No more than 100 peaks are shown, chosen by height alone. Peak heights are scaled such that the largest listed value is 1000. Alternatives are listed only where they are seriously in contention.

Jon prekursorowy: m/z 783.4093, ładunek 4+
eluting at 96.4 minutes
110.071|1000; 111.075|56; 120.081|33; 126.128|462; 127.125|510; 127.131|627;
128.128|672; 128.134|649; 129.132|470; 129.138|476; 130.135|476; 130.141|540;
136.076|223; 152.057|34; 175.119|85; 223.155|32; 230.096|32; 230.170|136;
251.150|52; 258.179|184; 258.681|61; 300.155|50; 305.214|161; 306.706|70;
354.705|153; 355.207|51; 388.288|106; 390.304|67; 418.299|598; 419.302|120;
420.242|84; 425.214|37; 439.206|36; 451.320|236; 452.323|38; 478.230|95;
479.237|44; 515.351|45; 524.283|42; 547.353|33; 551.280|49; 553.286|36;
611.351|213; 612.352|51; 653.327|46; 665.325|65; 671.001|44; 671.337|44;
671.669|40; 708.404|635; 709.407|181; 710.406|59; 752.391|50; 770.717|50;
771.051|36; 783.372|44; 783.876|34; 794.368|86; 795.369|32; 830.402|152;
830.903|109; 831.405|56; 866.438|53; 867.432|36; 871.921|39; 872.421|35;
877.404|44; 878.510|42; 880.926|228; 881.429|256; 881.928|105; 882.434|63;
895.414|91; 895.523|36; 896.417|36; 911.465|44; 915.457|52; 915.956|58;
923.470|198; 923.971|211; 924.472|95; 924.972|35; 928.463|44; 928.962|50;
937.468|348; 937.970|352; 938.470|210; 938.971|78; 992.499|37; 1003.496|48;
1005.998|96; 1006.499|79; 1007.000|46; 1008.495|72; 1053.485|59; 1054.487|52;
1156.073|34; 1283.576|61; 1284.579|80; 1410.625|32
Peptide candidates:
#1 [TMTpro]-DMNETLPGERPDTIHLEGLPC[Carbamidomethyl]K[TMTpro] (0.99)
Chemical formula: C122[13C]14H222N32[15N]4O43S2
Precursor mass error: -0.1 ppm
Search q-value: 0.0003
Protein match: A-kinase anchor protein 17A (AKAP17A, Q02040)
Order taken from the database: P7-D12, L16-E17
Peak annotations:
- 110.071: immonium H
- 111.075: immonium H isotope
- 126.128: reporter
- 127.125: reporter
- 127.131: reporter
- 128.128: reporter
- 128.134: reporter
- 129.132: reporter
- 129.138: reporter
- 130.135: reporter
- 130.141: reporter
- 223.155: int IH-CO
- 251.150: int IH
- 300.155: int LEG
- 305.214: whole tag
- 354.705: y3++
- 355.207: y3++ isotope
- 420.242: b1
- 451.320: y1
- 452.323: y1 isotope
- 551.280: b2
- 611.351: y2
- 612.352: y2 isotope
- 665.325: b3
- 671.001: b15+++
- 671.337: b15+++ isotope
- 671.669: b15+++ 2nd isotope
- 708.404: y3
- 709.407: y3 isotope
- 710.406: y3 2nd isotope
- 770.717: b18+++
- 771.051: b18+++ isotope
- 794.368: b4
- 795.369: b4 isotope
- 830.402: b12++
- 830.903: b12++ isotope
- 831.405: b12++ 2nd isotope
- 871.921: b13-H2O++
- 872.421: b13-H2O++ isotope
- 877.404: b5-H2O
- 878.510: y5
- 880.926: b13++
- 881.429: b13++ isotope
- 881.928: b13++ 2nd isotope
- 882.434: b13++ 3rd isotope
- 895.414: b5
- 896.417: b5 isotope
- 928.463: b14-H2O++
- 928.962: b14-H2O++ isotope
- 937.468: b14++
- 937.970: b14++ isotope
- 938.470: b14++ 2nd isotope
- 938.971: b14++ 3rd isotope
- 1005.998: b15++
- 1006.499: b15++ isotope
- 1007.000: b15++ 2nd isotope
- 1008.495: b6

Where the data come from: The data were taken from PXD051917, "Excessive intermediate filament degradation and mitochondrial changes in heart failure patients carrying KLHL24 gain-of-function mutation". The material is from Homo sapiens. Cleaved with trypsin. Fragmentation by HCD; spectra measured on Orbitrap Exploris 480.